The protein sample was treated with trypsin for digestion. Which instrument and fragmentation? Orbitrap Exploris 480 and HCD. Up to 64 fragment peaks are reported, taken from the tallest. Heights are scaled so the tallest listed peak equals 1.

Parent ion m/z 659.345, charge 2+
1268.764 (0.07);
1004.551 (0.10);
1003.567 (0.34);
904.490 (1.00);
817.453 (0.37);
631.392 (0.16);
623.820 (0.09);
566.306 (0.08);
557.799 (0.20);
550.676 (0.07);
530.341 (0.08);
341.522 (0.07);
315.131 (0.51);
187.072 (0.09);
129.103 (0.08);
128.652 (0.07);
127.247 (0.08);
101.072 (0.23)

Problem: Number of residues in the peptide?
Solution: Number of residues: 12.

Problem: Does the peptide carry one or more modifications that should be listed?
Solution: Nope.

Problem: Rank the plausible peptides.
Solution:
1. ADQVSGETLNRK: 99%

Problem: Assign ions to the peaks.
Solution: 530.341 = y4, 631.392 = y5, 817.453 = y7, 904.490 = y8, 1003.567 = y9, 566.306 = y10 2+, 623.820 = y11 2+, 187.072 = b2, 315.131 = b3, 129.103 = y1-H2O, 557.799 = y10-NH3 2+, 101.072 = immonium Q

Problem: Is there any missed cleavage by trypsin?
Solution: Yes, 1: after R11.